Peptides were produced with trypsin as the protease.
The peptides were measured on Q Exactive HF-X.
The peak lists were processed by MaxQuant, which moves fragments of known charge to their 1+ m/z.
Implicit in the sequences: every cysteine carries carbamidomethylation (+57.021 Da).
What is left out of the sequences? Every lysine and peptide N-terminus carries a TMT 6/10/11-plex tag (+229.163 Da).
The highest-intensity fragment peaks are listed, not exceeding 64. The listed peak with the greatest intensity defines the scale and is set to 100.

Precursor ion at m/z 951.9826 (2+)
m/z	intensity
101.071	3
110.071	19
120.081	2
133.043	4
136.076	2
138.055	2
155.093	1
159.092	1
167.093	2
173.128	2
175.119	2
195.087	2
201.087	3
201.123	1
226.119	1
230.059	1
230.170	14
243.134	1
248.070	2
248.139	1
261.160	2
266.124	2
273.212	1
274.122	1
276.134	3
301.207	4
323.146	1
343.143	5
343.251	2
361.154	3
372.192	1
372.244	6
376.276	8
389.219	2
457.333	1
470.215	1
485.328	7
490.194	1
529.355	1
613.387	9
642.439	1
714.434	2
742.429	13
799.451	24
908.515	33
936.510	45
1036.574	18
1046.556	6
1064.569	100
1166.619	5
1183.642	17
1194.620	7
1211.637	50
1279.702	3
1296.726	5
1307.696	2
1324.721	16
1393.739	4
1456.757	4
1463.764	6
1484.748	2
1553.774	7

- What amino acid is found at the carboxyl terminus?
  Alanine, i.e. A.

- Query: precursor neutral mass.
  Evaluating 2 × (m/z − 1.00728) gives 1901.951 Da.

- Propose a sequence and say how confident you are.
  AALQEGHQFLCSIEA
Confidence: very strong, 99%

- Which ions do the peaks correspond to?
  b8 at 1064.569, b9 at 1211.637, b7 at 936.510, a7 at 908.515, b6 at 799.451, imm. H at 110.071, a8 at 1036.574, a9 at 1183.642, b10 at 1324.721, tag ion at 230.170, b5 at 742.429, b4 at 613.387, b9-NH3 at 1194.620, b3 at 485.328, b12-H2O at 1553.774, b8-H2O at 1046.556, b2 at 372.244, a10 at 1296.726, internal LCS-H2O at 343.143, b1 at 301.207, a11 at 1456.757, imm. C(cam) at 133.043, y2-H2O at 201.087, internal LCS at 361.154, imm. Q at 101.071, internal QF at 276.134, b11 at 1484.748, b10-NH3 at 1307.696, internal HQ at 266.124, internal GH-CO at 167.093, internal QFL at 389.219, imm. F at 120.081, a5 at 714.434, internal GH at 195.087, internal FL at 261.160, internal SI-CO at 173.128, internal CS at 248.070, internal SI at 201.123, internal IE at 243.134, internal LC at 274.122, a1 at 273.212, internal CS-H2O at 230.059, internal CSIE at 490.194, internal QF-CO at 248.139, internal GHQ at 323.146, internal GHQF at 470.215, a3 at 457.333